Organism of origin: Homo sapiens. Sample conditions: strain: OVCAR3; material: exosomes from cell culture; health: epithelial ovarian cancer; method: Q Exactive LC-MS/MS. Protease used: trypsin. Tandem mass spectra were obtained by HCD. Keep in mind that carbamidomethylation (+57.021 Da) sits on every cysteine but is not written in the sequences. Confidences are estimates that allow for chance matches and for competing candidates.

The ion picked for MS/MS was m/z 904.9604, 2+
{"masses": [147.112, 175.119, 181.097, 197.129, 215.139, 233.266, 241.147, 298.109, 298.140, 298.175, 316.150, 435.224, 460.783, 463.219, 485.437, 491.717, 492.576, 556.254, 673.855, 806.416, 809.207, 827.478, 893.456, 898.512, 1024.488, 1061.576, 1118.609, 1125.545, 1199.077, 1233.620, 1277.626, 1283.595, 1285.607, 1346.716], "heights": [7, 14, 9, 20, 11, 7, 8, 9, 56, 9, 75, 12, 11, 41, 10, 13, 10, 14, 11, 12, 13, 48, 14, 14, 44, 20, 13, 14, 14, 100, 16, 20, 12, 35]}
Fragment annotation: 175.12 (y_1); 827.48 (y_7); 898.51 (y_8); 1061.58 (y_9); 1118.61 (y_10); 1233.62 (y_11); 1346.72 (y_12); 673.86 (y_12^2); 316.15 (b_3); 463.22 (b_4); 298.14 (b_3-H2O); 435.22 (a_4)
Candidate: DSLFIN[Deamidated]GYAPQNLSIR (99%)
Modifications: deamidation on N6 | Precursor mass error: -2.3 ppm | Matched intensity: 60% | Cleavages seen: 8 of 15 | Protein's organism: Homo sapiens | Residues the ladder does not order: D1-L3, P10-I15